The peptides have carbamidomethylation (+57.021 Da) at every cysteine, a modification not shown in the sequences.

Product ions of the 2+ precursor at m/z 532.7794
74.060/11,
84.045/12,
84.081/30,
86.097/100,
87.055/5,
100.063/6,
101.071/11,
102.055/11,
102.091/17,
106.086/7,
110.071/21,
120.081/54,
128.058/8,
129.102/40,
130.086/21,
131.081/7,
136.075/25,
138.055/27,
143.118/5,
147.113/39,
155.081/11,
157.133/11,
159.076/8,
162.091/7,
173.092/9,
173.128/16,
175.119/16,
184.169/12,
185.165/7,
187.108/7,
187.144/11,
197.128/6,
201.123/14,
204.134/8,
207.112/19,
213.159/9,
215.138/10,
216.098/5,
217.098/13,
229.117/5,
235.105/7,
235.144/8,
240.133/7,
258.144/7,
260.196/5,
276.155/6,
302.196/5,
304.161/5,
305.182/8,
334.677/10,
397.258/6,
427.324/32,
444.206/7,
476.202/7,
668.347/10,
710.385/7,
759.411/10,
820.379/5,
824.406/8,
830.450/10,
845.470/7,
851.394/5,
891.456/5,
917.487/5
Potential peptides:
1. FSAGAAYHLK - 0.99
Molecular formula: C50H73N13O13; Calculated monoisotopic mass: 1063.5451 Da; Matched intensity: 48%; Bonds covered: 6 of 9; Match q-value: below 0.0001; Protein match: Syncollin (sycn.1, E7FFZ6); Location: 101-110; Species: Danio rerio; Observed mass: 1063.544 Da; Order not fixed by the main ion series: G4-Y7
Matched peaks: Imm-K-NH3 at 84.081; Imm-L/I at 86.097; Imm-H at 110.071; Imm-F at 120.081; y1-H2O at 129.102; y1-NH3 at 130.086; Imm-Y at 136.075; y1 at 147.113; a2 at 207.112; int. SAG at 216.098; b2-H2O at 217.098; b2 at 235.105; y2 at 260.196; y3 at 397.258; y7 at 759.411; y8 at 830.450; y9 at 917.487

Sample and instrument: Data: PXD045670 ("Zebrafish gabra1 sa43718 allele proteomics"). The analysed material came from Danio rerio. Sample conditions: material: whole brain homogenate. For digestion, trypsin was used. MS/MS acquired on Q Exactive.